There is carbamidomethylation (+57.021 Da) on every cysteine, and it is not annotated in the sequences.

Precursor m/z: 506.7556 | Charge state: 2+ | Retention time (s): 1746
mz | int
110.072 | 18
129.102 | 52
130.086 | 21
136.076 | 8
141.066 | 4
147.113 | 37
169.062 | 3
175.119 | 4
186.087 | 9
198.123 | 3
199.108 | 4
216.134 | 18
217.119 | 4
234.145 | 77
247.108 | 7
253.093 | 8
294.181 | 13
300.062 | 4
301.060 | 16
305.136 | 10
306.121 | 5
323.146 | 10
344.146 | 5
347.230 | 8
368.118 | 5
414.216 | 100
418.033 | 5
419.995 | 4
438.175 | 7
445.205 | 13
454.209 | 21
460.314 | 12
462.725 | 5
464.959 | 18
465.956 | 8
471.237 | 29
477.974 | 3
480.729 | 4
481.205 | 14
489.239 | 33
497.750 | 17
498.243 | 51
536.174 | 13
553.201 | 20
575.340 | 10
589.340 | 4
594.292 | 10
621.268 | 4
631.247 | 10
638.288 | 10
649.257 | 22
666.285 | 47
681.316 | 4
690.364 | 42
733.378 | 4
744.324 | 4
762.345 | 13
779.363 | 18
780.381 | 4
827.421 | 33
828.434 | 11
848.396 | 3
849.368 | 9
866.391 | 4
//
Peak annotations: {"y1 +K": 147.11, "y2 +S": 234.15, "y3 +I": 347.23, "y4 +L": 460.31, "y5 +D": 575.34, "y6 +D": 690.36, "y7 +H": 827.42, "y7^2+": 414.22, "y8^2+ +N": 471.24, "b2 +AN": 186.09, "b3 +H": 323.15, "b4 +D": 438.18, "b5 +D": 553.20, "b6 +L": 666.29, "b7 +I": 779.36, "b8 +S": 866.39, "y1-H2O": 129.10, "y1-NH3": 130.09, "y2-H2O": 216.13, "y2-NH3": 217.12, "y8-NH3^2+": 462.73, "b2-NH3": 169.06, "b3-H2O": 305.14, "b3-NH3": 306.12, "b5-NH3": 536.17, "b6-NH3": 649.26, "b7-NH3": 762.35, "b8-H2O": 848.40, "b8-NH3": 849.37, "a6": 638.29, "prec-H2O^2+": 497.75, "prec-NH3^2+": 498.24, "internal-HD": 253.09, "internal-DDL": 344.15, "internal-HDD": 368.12, "internal-HDDL": 481.21, "imm. H": 110.07}
Assignment: ANHDDLISK
Match confidence: 99%
Calculated mass: 1011.4985 Da | Intensity explained: 77% | Source protein: Protein yippee-like 3 (YPEL3, P61236) | Protein positions: 31-39 | Taxon: Homo sapiens | Measured neutral mass: 1011.497 Da | Stretches of unproven order: none

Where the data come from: In terms of species, the sample is from Homo sapiens. Fragmentation was carried out by HCD.